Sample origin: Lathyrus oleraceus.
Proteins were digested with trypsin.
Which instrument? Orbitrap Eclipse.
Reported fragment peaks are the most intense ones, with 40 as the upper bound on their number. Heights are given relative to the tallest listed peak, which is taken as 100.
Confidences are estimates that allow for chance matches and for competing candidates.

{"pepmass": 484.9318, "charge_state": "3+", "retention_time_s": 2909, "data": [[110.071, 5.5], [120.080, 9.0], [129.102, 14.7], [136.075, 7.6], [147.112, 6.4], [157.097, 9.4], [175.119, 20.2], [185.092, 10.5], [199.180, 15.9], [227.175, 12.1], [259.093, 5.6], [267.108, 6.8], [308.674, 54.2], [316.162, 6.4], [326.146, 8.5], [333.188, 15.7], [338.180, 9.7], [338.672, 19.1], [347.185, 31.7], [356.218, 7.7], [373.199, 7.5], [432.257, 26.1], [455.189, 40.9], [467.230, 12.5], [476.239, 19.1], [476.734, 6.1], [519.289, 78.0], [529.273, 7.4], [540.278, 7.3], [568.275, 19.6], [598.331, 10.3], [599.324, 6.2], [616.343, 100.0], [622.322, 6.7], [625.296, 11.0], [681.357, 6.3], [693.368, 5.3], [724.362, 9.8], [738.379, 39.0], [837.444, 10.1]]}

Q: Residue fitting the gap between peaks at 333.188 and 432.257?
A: The difference is 99.069, which corresponds to valine (V), residue mass 99.068.

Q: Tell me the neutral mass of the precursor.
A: By the relation M = (m/z − 1.00728) × 3, M is 1451.774 Da.

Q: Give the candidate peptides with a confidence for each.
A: STHEILGVPSVSAR - secure

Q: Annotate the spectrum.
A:
y1 +R	175.119
y3 +SA	333.188
y4 +V	432.257
y5 +S	519.289
y6 +P	616.343
y6^2	308.674
b3 +STH	326.146
b4 +E	455.189
b5 +I	568.275
b6 +L	681.357
b7 +G	738.379
b8 +V	837.444
y3-NH3	316.162
y6-H2O	598.331
a5	540.278
internal-GV-CO	129.102
internal-GV	157.097
internal-PS	185.092
internal-IL-CO	199.180
internal-IL	227.175
internal-HE	267.108
internal-EIL	356.218
immonium H	110.071

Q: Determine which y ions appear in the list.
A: y1, y3, y4, y5 and y6.

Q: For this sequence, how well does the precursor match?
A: The theoretical m/z is 484.9317, which gives an error of +0.2 ppm.